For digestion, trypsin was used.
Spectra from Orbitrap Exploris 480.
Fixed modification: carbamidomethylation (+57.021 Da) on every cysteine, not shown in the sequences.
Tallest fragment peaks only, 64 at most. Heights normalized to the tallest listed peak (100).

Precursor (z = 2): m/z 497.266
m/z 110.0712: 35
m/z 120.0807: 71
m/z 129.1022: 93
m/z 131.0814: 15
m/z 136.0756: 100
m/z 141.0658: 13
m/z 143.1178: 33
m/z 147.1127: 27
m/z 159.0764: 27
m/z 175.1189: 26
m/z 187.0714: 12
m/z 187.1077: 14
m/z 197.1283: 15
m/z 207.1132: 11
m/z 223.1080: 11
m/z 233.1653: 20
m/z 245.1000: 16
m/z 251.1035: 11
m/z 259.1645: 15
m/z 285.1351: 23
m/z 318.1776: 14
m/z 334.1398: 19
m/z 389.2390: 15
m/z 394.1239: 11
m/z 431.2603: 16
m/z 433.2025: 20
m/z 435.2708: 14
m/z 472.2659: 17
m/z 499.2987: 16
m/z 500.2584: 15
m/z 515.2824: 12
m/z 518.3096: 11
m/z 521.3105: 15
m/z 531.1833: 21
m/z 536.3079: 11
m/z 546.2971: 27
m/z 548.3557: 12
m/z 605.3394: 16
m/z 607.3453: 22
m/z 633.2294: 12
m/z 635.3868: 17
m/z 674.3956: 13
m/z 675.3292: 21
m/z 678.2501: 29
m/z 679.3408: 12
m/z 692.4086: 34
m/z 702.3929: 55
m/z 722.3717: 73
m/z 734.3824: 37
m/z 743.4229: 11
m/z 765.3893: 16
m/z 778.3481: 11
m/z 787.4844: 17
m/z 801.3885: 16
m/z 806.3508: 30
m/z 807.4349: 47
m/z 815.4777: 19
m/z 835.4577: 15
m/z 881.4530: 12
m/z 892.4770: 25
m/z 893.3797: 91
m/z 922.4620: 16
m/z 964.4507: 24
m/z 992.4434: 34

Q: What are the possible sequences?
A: {"TGIDAFIEK": "secure"}

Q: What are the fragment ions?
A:
  129.1022 y1-18
  722.3717 y6
  120.0807 imm. F
  159.0764 b2
  147.1127 y1
  892.4770 y8
  607.3453 y5
  131.0814 a2
  835.4577 y7
  389.2390 y3
  141.0658 b2-18
  536.3079 y4
Apparently also in the isolation window: FREIVGLEIDGNK/3 at m/z 497.27, with y3 318.1776, y4 433.2025, y6 675.3292, b6 702.3929, b7 815.4777